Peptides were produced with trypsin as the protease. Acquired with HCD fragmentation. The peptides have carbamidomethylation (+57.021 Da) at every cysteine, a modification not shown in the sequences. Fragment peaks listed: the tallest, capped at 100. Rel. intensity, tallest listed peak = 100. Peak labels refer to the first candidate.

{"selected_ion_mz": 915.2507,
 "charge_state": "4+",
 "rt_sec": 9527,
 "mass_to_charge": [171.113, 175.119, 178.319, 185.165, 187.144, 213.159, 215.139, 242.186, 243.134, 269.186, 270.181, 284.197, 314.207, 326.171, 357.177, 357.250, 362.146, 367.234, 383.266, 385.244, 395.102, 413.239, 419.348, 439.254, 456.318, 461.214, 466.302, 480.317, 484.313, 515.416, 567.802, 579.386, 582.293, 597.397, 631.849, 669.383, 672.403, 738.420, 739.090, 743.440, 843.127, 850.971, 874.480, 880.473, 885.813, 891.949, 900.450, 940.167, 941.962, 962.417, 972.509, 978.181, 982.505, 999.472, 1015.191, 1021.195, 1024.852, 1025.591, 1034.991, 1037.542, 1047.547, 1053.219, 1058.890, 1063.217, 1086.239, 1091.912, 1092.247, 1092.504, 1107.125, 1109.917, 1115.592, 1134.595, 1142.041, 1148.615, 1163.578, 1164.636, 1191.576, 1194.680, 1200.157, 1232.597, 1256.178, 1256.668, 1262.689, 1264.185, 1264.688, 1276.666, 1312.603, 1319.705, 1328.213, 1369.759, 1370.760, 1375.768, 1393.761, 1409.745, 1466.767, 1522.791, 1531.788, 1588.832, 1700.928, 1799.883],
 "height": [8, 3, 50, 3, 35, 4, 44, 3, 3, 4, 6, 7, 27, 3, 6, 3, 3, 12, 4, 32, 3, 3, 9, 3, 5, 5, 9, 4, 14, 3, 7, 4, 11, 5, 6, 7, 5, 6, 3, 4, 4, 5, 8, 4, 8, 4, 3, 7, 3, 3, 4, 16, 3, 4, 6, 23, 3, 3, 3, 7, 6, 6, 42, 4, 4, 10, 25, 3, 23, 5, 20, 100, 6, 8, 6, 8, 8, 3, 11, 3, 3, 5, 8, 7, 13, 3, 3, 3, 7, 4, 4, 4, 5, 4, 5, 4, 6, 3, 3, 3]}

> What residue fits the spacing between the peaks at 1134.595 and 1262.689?
The gap equals 128.094 and corresponds to lysine (K), which has a residue mass of 128.095.

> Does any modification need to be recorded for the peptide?
No, none.

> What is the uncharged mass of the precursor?
3656.974 Da [(m/z − 1.00728) × 4].

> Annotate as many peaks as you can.
1134.595 [y(10)], 215.139 [b(2)], 1058.890 [y(28)³⁺], 187.144 [a(2)], 385.244 [b(4)], 314.207 [b(3)], 1092.247 [y(29)³⁺ isotope], 1107.125 [y(20)²⁺], 1021.195 [y(27)³⁺], 1115.592 [y(30)³⁺], 978.181 [y(26)³⁺], 484.313 [b(5)], 1264.688 [y(23)²⁺ isotope], 367.234 [b(4)-H2O], 1200.157 [y(22)²⁺], 1091.912 [y(29)³⁺], 466.302 [b(5)-H2O], 885.813 [y(24)³⁺], 1148.615 [y(31)³⁺], 1164.636 [y(21)²⁺], 1262.689 [y(11)], 874.480 [y(8)], 171.113 [int(VA)], 1328.213 [y(24)²⁺], 1037.542 [y(9)], 1264.185 [y(23)²⁺], 284.197 [int(LVA)], 567.802 [y(10)²⁺], 940.167 [y(25)³⁺], 270.181 [int(VAV)], 631.849 [y(11)²⁺], 1015.191 [b(28)³⁺], 738.420 [y(20)³⁺], 357.177 [int(LEN)], 672.403 [y(6)], 850.971 [y(15)²⁺], 1466.767 [y(26)²⁺], 456.318 [a(5)], 597.397 [b(6)], 743.440 [y(7)], 213.159 [int(LV)], 1409.745 [y(25)²⁺], 972.509 [b(26)³⁺], 843.127 [y(23)³⁺], 579.386 [b(6)-H2O], 1375.768 [y(12)], 383.266 [int(LVAV)], 357.250 [a(4)], 242.186 [int(LK)], 185.165 [int(LV-CO)], 1319.705 [y(24)-NH3²⁺], 175.119 [y(1)], 439.254 [int(PEVL)], 1700.928 [y(15)], 413.239 [int(AVLE)], 326.171 [int(VPE)], 243.134 [int(LE)]

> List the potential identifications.
TLVAVLENYQQADGSIRVPEVLKPYMAGVEVIR
How sure: very high

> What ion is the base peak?
The ion at m/z 1134.595 is y(10), corresponding to the last 10 residues (PYMAGVEVIR), charge 1+.

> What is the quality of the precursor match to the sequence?
Calc. m/z 915.2473, error +3.7 ppm.

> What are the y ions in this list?
y1, y6, y7, y8, y9, y10, y11, y12, y15, y20, y21, y22, y23, y24, y25, y26, y27, y28, y29, y30 and y31.